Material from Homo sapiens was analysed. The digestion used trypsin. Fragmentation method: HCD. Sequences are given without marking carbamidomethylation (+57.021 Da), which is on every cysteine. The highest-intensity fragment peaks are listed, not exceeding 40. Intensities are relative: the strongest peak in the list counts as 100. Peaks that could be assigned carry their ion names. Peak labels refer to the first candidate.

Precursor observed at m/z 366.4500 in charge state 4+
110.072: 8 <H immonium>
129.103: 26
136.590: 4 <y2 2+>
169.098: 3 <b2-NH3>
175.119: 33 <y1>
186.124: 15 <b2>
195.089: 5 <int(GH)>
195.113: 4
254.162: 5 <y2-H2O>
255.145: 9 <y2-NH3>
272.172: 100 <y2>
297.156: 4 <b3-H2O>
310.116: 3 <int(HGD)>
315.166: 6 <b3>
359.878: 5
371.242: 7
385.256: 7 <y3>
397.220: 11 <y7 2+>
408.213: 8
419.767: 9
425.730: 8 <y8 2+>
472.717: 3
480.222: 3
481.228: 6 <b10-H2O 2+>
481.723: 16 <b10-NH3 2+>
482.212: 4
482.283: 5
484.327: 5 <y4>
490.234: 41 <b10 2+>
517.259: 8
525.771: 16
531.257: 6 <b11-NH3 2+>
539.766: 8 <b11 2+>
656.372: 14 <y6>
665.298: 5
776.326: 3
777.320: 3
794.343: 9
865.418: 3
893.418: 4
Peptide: GKEGQLGHGDVLPR, near certain, 99%
Mods: none; Molecular formula: C62H103N21O20; Calculated mass: 1461.7688 Da; Precursor error: +1.4 ppm; Explained intensity: 72%; Bonds covered: 9 of 13; Taxon: Homo sapiens; Precursor neutral mass: 1461.771 Da